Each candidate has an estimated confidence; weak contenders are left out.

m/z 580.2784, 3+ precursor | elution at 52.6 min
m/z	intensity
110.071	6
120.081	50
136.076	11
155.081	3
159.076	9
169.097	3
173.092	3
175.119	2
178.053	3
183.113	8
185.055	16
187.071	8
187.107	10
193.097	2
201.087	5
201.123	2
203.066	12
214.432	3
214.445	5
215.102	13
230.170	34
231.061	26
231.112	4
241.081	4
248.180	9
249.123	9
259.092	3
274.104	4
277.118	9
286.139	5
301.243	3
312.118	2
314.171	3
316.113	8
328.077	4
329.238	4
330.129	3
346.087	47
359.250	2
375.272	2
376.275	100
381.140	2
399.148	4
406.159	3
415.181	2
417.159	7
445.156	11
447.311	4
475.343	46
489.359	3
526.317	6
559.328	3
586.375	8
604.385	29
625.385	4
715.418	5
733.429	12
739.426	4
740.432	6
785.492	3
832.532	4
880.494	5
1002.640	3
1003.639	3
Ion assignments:
376.275 y1
475.343 y2
604.385 y3
733.429 y4
880.494 y5
231.061 b2
346.087 b3
445.156 b4
359.250 y1-NH3
586.375 y3-H2O
715.418 y4-H2O
328.077 b3-H2O
203.066 a2
417.159 a4
159.076 internal DA-CO
173.092 internal AE-CO
187.071 internal DA
187.107 internal DV-CO
201.087 internal AE
215.102 internal DV
241.081 internal EE-H2O
249.123 internal EF-CO
259.092 internal EE
277.118 internal EF
286.139 internal VDA
314.171 internal DVV
316.113 internal DAE
330.129 internal DDV
406.159 internal EFE
415.181 internal VDAE
120.081 immonium F
230.170 intact tag
Best match: DDDVVDAEFEEVK(+229.16) (0.99)
Mods: a TMT 6/10/11-plex tag on K13
Error: -0.8 ppm
Intensity explained: 78%
Backbone bonds with an ion: 8 of 12
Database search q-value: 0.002
Observed mass: 1737.813 Da
Stretches of unproven order: V5-E8

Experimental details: Proteolysis: trypsin.